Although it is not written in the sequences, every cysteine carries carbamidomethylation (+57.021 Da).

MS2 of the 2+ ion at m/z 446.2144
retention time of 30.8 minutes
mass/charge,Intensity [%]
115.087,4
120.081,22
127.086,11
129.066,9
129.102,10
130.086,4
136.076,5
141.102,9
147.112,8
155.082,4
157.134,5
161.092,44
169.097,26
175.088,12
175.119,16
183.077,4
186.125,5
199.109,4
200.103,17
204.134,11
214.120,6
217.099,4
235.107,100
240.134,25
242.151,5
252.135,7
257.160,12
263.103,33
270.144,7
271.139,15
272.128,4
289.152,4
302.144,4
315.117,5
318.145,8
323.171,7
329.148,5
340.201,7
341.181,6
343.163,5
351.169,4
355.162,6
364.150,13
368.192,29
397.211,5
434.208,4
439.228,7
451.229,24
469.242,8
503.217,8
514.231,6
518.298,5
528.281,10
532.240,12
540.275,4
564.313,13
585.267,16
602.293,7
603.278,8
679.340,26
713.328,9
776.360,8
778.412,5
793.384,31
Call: DFTPAAQAA
Assignment confidence: very high, 98%
PTMs: none
Chemical formula: C39H58N10O14
Matched intensity: 49%
Cleavages seen: 5 of 8
Stretches of unproven order: D1-F2, P4-A5
Marked peaks: y2 = 161.092, y3 = 289.152, y6 = 528.281, b2 = 263.103, b3 = 364.150, b5 = 532.240, b6 = 603.278, y3-H2O = 271.139, y4-NH3 = 343.163, b5-H2O = 514.231, b6-H2O = 585.267, b7-H2O = 713.328, a2 = 235.107, PAA internal = 240.134, TPA-H2O internal = 252.135, TPA internal = 270.144, TPAA internal = 341.181, PAAQ internal = 368.192, PAAQA internal = 439.228, immonium F = 120.081

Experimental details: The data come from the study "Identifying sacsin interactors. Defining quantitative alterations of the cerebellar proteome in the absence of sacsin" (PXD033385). The study's record names Homo sapiens and Mus musculus. Recorded for this sample: strain: C57BL/6; material: cerebellum; genotype: Sacs knockout; extract: whole tissue lysate (8 M urea); method: Orbitrap Exploris 480. The proteins had been digested by trypsin. Peptides were fragmented with HCD.